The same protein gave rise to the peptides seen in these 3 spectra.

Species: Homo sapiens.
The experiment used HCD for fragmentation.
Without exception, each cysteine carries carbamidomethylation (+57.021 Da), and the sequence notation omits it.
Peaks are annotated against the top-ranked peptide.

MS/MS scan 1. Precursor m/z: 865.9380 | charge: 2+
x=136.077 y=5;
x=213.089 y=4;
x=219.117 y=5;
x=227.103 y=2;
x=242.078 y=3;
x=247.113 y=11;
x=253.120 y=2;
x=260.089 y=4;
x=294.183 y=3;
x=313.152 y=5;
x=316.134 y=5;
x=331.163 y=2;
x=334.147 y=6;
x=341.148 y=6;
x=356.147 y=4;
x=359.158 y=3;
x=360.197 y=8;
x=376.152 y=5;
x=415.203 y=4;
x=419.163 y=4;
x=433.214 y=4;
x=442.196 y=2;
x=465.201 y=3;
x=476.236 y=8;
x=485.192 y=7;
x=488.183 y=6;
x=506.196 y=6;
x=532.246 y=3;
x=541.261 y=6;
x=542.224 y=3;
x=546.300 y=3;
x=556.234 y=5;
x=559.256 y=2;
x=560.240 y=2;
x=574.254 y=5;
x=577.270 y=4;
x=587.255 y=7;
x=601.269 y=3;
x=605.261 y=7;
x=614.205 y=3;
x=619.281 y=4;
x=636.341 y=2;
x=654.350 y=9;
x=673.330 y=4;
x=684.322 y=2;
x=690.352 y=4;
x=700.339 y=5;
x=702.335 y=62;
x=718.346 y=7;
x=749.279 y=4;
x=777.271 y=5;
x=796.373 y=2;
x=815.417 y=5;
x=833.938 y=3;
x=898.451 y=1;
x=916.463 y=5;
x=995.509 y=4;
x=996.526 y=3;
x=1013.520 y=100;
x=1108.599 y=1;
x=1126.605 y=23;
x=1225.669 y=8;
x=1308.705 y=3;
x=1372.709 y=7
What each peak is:
- 476.236: y4+
- 702.335: y6+
- 815.417: y7+
- 1013.520: y9+
- 1126.605: y10+
- 1225.669: y11+
- 1372.709: y12+
- 260.089: b3+
- 359.158: b4+
- 506.196: b5+
- 605.261: b6+
- 718.346: b7+
- 684.322: y6-H2O+
- 995.509: y9-H2O+
- 1108.599: y10-H2O+
- 1308.705: y12-CH4SO+
- 242.078: b3-H2O+
- 341.148: b4-H2O+
- 442.196: b5-CH4SO+
- 488.183: b5-H2O+
- 541.261: b6-CH4SO+
- 587.255: b6-H2O+
- 654.350: b7-CH4SO+
- 700.339: b7-H2O+
- 331.163: a4+
- 577.270: a6+
- 690.352: a7+
- 833.938: prec-CH4SO++
- 219.117: VM(+15.99)-CO internal
- 227.103: PE internal
- 247.113: VM(+15.99) internal
- 316.134: SVM(+15.99)-H2O internal
- 334.147: SVM(+15.99) internal
- 356.147: PEE internal
- 360.197: M(+15.99)VL internal
- 433.214: SVM(+15.99)V internal
- 485.192: PEEE internal
Ranked matches: {"GDSVM(+15.99)VLPTIPEEEAK": "99%"}

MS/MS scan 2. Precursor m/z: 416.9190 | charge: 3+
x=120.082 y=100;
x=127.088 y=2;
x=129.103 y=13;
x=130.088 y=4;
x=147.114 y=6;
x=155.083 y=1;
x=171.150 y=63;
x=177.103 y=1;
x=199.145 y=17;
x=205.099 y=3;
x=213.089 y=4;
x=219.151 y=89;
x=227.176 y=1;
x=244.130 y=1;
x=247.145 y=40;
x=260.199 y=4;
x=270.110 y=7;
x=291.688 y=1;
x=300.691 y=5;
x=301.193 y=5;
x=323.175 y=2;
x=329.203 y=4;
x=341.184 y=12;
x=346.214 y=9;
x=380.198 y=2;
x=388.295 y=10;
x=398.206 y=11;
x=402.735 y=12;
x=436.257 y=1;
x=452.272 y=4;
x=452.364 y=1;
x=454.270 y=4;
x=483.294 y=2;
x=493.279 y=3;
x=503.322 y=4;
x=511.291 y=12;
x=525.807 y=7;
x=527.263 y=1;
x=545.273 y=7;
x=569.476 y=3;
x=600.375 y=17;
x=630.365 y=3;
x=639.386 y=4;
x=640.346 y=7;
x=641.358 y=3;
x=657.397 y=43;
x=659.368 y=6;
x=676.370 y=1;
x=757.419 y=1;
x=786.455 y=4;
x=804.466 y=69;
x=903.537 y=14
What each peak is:
- 260.199: y2+
- 388.295: y3+
- 503.322: y4+
- 600.375: y5+
- 300.691: y5++
- 657.397: y6+
- 329.203: y6++
- 804.466: y7+
- 402.735: y7++
- 903.537: y8+
- 452.272: y8++
- 525.807: y9++
- 199.145: b2+
- 346.214: b3+
- 291.688: y5-H2O++
- 639.386: y6-H2O+
- 786.455: y7-H2O+
- 171.150: a2+
- 127.088: GP-CO internal
- 155.083: GP internal
- 177.103: FG-CO internal
- 205.099: FG internal
- 213.089: PD internal
- 219.151: VF-CO internal
- 244.130: DK internal
- 247.145: VF internal
- 270.110: GPD internal
- 341.184: PDK internal
- 398.206: GPDK internal
- 120.082: imm(F)
Ranked matches: {"VVFVFGPDKKL": "99%"}

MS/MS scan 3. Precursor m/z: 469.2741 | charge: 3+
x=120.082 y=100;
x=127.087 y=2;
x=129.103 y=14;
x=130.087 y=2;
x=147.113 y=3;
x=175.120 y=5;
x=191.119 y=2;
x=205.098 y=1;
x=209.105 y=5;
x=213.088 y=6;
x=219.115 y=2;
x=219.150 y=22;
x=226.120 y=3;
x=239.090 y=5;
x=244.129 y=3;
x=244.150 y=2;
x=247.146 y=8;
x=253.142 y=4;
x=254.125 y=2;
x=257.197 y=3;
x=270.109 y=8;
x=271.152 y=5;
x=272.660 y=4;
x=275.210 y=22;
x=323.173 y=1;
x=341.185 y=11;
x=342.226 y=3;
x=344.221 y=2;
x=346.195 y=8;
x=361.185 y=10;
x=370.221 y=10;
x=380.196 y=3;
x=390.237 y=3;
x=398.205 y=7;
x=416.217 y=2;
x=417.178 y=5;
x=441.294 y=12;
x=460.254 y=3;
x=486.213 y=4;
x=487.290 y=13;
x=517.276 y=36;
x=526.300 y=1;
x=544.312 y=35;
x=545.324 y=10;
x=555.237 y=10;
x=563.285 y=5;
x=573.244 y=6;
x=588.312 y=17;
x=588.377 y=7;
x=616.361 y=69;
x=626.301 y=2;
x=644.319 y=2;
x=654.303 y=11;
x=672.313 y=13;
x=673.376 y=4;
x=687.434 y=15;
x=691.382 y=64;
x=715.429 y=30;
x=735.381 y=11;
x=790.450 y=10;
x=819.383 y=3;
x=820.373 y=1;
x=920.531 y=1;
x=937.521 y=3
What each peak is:
- 147.113: y1+
- 275.210: y2+
- 390.237: y3+
- 487.290: y4+
- 244.150: y4++
- 544.312: y5+
- 272.660: y5++
- 691.382: y6+
- 346.195: y6++
- 790.450: y7+
- 937.521: y8+
- 271.152: b2+
- 370.221: b3+
- 616.361: b5+
- 715.429: b6+
- 129.103: y1-H2O+
- 130.087: y1-NH3+
- 257.197: y2-H2O+
- 526.300: y5-H2O+
- 673.376: y6-H2O+
- 460.254: y8-H2O++
- 253.142: b2-H2O+
- 254.125: b2-NH3+
- 342.226: a3+
- 687.434: a6+
- 205.098: FG internal
- 213.088: PD internal
- 219.150: VF-CO internal
- 244.129: DK internal
- 247.146: VF internal
- 270.109: GPD internal
- 341.185: PDK internal
- 398.205: GPDK internal
- 417.178: FGPD internal
- 120.082: imm(F)
Ranked matches: {"(+43.01)-ARVVFVFGPDKK": "99%"}

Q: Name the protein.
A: Peroxiredoxin-6 (PRDX6, P30041).

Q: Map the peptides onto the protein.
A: ARVVFVFGPDKK (131-142), VVFVFGPDKKL (133-143), GDSVMVLPTIPEEEAK (184-199).

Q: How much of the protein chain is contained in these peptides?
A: Residue count: 29 covered of 224 total (13%).